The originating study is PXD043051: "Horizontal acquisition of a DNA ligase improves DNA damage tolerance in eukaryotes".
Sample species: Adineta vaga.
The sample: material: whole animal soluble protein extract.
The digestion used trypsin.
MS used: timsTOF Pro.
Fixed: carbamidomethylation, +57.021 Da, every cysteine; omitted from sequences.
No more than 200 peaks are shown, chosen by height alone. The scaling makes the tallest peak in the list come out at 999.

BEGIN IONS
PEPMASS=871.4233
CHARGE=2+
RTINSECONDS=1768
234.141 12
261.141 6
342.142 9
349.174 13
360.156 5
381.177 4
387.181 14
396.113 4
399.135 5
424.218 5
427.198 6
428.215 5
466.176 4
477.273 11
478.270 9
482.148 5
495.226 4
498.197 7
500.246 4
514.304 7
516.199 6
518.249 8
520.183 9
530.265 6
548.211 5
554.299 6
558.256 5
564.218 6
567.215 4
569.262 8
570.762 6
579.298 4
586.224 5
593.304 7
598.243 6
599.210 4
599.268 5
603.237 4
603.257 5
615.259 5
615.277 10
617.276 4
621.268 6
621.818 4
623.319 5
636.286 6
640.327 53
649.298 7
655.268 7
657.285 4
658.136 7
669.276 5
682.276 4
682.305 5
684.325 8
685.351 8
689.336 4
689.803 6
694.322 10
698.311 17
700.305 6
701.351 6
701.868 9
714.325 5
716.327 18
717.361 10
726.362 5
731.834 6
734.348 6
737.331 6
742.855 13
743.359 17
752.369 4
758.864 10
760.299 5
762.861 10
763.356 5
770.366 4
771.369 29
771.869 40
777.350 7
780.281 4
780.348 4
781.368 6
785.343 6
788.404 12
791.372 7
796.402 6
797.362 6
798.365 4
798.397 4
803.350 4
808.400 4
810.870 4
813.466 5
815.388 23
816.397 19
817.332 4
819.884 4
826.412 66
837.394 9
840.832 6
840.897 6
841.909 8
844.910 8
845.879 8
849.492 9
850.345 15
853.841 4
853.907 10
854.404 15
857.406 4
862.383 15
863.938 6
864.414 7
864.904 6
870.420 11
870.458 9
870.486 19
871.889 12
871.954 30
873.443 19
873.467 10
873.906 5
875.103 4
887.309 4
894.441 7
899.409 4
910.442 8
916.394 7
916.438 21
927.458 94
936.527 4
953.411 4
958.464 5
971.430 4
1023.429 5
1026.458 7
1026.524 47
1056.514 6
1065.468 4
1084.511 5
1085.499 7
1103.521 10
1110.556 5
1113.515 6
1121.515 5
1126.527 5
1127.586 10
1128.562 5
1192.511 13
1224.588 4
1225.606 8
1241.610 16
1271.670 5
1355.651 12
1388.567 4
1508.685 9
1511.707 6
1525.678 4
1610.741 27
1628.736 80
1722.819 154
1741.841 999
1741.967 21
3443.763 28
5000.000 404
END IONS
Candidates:
1) LSGENNTVTWYKDSK 99%
Theoretical neutral mass: 1740.8319 Da | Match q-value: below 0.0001 | Observed mass: 1740.832 Da | Residues the ladder does not order: S14-K15
Assigned peaks: 1741.84 p+, 927.46 y7+, 1628.74 y14+, 826.41 y6+, 640.33 y5+, 1026.52 y8+, 771.87 y13++ M+1, 771.37 y13++, 1610.74 y14-H2O+, 815.39 b8+, 916.44 b9+, 816.40 b8+ M+1, 716.33 b7+, 698.31 b7-H2O+, 743.36 y12++ M+1, 1241.61 y10+, 387.18 b4+, 349.17 y3+, 742.86 y12++, 234.14 y2+, 1355.65 y11+, 477.27 y4+, 1127.59 y9+, 615.28 b6+, 762.86 y13-NH3++, 1508.69 b13+, 910.44 y7-NH3+, 1085.50 b10-NH3+, 598.24 b6-NH3+, 734.35 y12-NH3++, 763.36 y13-NH3++ M+1, 1084.51 b10-H2O+, 1110.56 y9-NH3+, 808.40 y6-H2O+, 1224.59 y10-NH3+, 899.41 b9-NH3+